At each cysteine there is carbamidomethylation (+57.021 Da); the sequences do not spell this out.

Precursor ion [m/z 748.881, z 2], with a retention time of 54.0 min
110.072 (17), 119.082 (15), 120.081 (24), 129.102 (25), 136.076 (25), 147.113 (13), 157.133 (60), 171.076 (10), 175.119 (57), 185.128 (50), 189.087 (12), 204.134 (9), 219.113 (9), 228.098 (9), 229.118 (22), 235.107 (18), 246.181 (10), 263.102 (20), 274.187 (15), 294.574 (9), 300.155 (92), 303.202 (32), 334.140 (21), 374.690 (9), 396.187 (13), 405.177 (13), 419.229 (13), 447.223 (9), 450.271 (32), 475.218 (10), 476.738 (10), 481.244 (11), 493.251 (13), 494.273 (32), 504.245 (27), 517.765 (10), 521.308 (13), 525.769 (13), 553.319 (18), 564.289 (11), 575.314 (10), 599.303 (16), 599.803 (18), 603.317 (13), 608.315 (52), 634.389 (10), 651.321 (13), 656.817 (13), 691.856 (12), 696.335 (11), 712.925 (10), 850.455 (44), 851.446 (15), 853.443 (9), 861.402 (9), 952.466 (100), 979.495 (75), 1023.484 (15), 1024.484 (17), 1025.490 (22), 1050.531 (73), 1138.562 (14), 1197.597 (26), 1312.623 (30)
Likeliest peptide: ALDFAEK(+114.04)NGYVR
Estimated probability: 99%
Elemental formula: C66H101N19O21; Calculated monoisotopic mass: 1495.7419 Da; Share of listed intensity explained: 58%; Bonds covered: 9 of 11; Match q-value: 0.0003; Protein: 60s ribosomal protein l2 l8 (A0A0F7SJP3); Residues: 30-41; Taxon: Phaffia rhodozyma; Precursor neutral mass: 1495.747 Da
What each peak is:
* 120.081 = imm. F
* 136.076 = imm. Y
* 157.133 = a(2)
* 175.119 = y(1)
* 185.128 = b(2)
* 219.113 = internal FA
* 229.118 = internal LD
* 235.107 = internal DF-CO
* 263.102 = internal DF
* 274.187 = y(2)
* 300.155 = b(3)
* 334.140 = internal DFA
* 419.229 = a(4)
* 447.223 = b(4)
* 481.244 = y(7)-H2O 2+
* 494.273 = y(4)
* 525.769 = y(8) 2+
* 599.303 = y(9) 2+
* 599.803 = y(9) 2+ iso1
* 608.315 = y(5)
* 656.817 = y(10) 2+
* 850.455 = y(6)
* 979.495 = y(7)
* 1050.531 = y(8)
* 1197.597 = y(9)
* 1312.623 = y(10)

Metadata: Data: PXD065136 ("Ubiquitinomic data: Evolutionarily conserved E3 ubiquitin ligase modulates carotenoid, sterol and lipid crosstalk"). The sample originates from Phaffia rhodozyma. The sample: strain: CBS 6938; material: cells; time: 12 h culture; extract: K-ε-GG ubiquitin remnant peptide enrichment. For digestion, trypsin was used. Tandem mass spectra were obtained on Q Exactive HF-X by means of HCD fragmentation.